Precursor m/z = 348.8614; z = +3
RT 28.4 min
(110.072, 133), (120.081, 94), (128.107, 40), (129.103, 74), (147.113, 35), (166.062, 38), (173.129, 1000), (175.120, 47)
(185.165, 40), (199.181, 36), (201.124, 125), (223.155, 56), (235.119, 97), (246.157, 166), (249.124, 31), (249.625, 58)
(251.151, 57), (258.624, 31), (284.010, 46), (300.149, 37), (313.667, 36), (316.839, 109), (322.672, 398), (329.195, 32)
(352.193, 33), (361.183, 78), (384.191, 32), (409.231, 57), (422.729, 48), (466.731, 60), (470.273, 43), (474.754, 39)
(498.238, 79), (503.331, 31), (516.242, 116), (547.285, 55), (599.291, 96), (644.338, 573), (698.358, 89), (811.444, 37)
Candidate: SLSLPERDK [95%]
Theoretical neutral mass: 1043.5611 Da
Mass error: +1.2 ppm
Precursor neutral mass: 1043.562 Da
Interpreted peaks:
(110.072, 133) (?), (120.081, 94) (?), (128.107, 40) (?), (129.103, 74) (y1-18), (147.113, 35) (y1), (166.062, 38) (?), (173.129, 1000) (a2), (175.120, 47) (?)
(185.165, 40) (?), (199.181, 36) (?), (201.124, 125) (b2), (223.155, 56) (?), (235.119, 97) (?), (246.157, 166) (?), (249.124, 31) (?), (249.625, 58) (?)
(251.151, 57) (?), (258.624, 31) (?), (284.010, 46) (?), (300.149, 37) (?), (313.667, 36) (y5-18^2), (316.839, 109) (?), (322.672, 398) (y5^2), (329.195, 32) (?)
(352.193, 33) (?), (361.183, 78) (?), (384.191, 32) (?), (409.231, 57) (?), (422.729, 48) (y7^2), (466.731, 60) (?), (470.273, 43) (y8-18^2), (474.754, 39) (?)
(498.238, 79) (?), (503.331, 31) (?), (516.242, 116) (?), (547.285, 55) (y4), (599.291, 96) (?), (644.338, 573) (y5), (698.358, 89) (?), (811.444, 37) (?)

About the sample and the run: Organism(s): Homo sapiens. Digestion was done with trypsin. Dissociation method: HCD.